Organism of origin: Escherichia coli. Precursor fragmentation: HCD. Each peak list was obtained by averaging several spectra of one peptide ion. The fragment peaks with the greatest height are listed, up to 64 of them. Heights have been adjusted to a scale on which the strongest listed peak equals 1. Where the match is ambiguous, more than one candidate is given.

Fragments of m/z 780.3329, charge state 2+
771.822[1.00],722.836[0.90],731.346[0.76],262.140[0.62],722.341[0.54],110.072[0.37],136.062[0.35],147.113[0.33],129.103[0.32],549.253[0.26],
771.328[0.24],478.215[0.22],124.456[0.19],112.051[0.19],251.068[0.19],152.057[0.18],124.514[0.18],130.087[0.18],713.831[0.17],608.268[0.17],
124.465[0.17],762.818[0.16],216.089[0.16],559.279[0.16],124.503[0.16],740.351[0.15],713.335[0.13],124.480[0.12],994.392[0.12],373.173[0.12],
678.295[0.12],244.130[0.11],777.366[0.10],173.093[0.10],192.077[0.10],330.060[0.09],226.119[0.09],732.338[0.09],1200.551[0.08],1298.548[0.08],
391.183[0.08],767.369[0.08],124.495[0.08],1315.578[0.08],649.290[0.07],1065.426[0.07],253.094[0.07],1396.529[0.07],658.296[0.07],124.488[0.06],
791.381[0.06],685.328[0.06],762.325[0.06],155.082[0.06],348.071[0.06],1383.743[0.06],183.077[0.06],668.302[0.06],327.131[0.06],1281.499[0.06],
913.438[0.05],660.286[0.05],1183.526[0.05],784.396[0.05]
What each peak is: y1 (147.113); y2 (262.140); y3 (391.183); y4 (478.215); y5 (549.253); y6 (678.295); y7 (777.366); y10++ (608.268); y1-H2O (129.103); y1-NH3 (130.087); y2-H2O (244.130); y3-H2O (373.173); y6-H2O (660.286); y10-H3PO4++ (559.279); b3-H2O (327.131); b6-H3PO4 (685.328); b7-H3PO4 (784.396); b8-H3PO4 (913.438); b8-NH3 (994.392); b9-NH3 (1065.426); b11-H3PO4 (1200.551); b11-NH3 (1281.499); b12-H3PO4 (1315.578); b12-NH3 (1396.529); b12-H3PO4++ (658.296); parent-H3PO4++ (731.346); parent-H2O++ (771.328); parent-NH3++ (771.822)
Ranking:
* QTDT(ph)RTVEASEDK | medium, 65%
* QTDTRT(ph)VEASEDK | very low, 30%
Too few site-determining ions to place the modification firmly.
Source protein: Peptide chain release factor RF3 (prfC, P0A7I4); Residues: 283-295